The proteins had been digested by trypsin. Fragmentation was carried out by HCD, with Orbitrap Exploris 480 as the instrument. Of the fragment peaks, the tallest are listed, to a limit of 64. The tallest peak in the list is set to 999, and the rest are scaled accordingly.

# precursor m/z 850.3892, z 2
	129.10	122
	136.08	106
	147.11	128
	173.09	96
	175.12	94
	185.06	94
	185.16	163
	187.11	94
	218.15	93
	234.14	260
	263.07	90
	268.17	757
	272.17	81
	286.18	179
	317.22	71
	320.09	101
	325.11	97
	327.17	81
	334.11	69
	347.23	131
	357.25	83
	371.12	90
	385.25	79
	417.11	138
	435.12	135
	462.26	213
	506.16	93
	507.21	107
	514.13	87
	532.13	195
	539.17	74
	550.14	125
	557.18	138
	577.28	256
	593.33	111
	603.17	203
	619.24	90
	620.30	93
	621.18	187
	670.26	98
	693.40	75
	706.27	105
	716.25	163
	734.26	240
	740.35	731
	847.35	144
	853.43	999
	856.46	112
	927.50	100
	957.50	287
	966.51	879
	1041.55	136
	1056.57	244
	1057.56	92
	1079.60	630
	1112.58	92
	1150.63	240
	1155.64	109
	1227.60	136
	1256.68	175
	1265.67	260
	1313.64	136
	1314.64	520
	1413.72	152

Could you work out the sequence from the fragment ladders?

Precursor m/z = 850.3892, charge = 2+, neutral mass = 1698.764 Da.

Stepping through the y ions from the C-terminus, beginning from water plus a proton (19.018):
y1 147.11: +128.09 = K
y2 234.14: +87.03 = S
y3 347.23: +113.09 = L/I
y4 462.26: +115.03 = D
y5 577.28: +115.02 = D
y6 740.35: +163.07 = Y
y7 853.43: +113.08 = L/I
y8 966.51: +113.08 = L/I
y9 1079.60: +113.09 = L/I
y10 1150.63: +71.03 = A
y11 1265.67: +115.04 = D
Beyond the last y ion, up to the whole peptide (MH+): 434.10 = a stretch of undetermined residues

b-ion ladder, read starting at the N-terminus, from a single proton (1.007):
b 435.12: +434.11 = a stretch of undetermined residues
b 550.14: +115.02 = D
b 621.18: +71.04 = A
b 734.26: +113.08 = L/I
b 847.35: +113.09 = L/I

So far the sequence reads [434.11 Da]DALLLYDDLSK, with masses in place of the unread parts. I and L are not distinguished.

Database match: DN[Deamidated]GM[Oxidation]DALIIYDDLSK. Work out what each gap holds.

434.11: DN[Deamidated]GM[Oxidation], 434.111 by calculation
Whole peptide: calculated 1698.766 Da, measured 1698.764.

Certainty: 98%
Peaks accounted for:
- 129.10: y1-H2O
- 136.08: imm Y
- 147.11: y1
- 234.14: y2
- 263.07: internal M[Oxidation]D
- 320.09: internal N[Deamidated]GM[Oxidation]
- 334.11: internal M[Oxidation]DA
- 347.23: y3
- 371.12: b4-CH4SO
- 417.11: b4-H2O
- 435.12: b4
- 462.26: y4
- 507.21: internal IYDD
- 532.13: b5-H2O
- 550.14: b5
- 557.18: b6-CH4SO
- 577.28: y5
- 603.17: b6-H2O
- 621.18: b6
- 670.26: b7-CH4SO
- 706.27: a7
- 716.25: b7-H2O
- 734.26: b7
- 740.35: y6
- 847.35: b8
- 853.43: y7
- 966.51: y8
- 1079.60: y9
- 1150.63: y10
- 1265.67: y11